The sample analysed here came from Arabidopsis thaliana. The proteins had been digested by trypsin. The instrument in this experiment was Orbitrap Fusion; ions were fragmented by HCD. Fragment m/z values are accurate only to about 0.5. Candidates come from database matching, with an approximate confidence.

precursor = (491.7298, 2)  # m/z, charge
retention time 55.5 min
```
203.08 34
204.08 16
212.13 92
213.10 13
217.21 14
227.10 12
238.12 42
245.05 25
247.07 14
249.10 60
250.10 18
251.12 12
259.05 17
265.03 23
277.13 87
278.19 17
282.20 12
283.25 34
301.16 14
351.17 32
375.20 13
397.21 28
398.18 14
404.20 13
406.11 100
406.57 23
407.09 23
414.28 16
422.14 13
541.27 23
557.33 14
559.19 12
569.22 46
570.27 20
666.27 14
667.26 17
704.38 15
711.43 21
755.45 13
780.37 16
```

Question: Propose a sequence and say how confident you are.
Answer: FEEYPNAL, 0.98

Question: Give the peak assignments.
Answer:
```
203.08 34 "y2"
204.08 16 "none"
212.13 92 "none"
213.10 13 "none"
217.21 14 "none"
227.10 12 "none"
238.12 42 "none"
245.05 25 "none"
247.07 14 "none"
249.10 60 "a2"
250.10 18 "none"
251.12 12 "none"
259.05 17 "b2-H2O"
265.03 23 "none"
277.13 87 "b2"
278.19 17 "none"
282.20 12 "none"
283.25 34 "none"
301.16 14 "none"
351.17 32 "none"
375.20 13 "none"
397.21 28 "y4-NH3"
398.18 14 "none"
404.20 13 "none"
406.11 100 "b3"
406.57 23 "none"
407.09 23 "none"
414.28 16 "y4"
422.14 13 "none"
541.27 23 "a4"
557.33 14 "none"
559.19 12 "none"
569.22 46 "b4"
570.27 20 "b4 13C"
666.27 14 "b5"
667.26 17 "none"
704.38 15 "none"
711.43 21 "none"
755.45 13 "none"
780.37 16 "b6"
```

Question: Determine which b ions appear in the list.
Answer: b2, b3, b4, b5 and b6.

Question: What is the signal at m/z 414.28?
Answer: mz=414.28; ion=y4; description=the last 4 residues (PNAL), charge 1+

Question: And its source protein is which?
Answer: 26S proteasome non-ATPase regulatory subunit 2 homolog A (RPN1A, Q9SIV2), residues 254 to 261.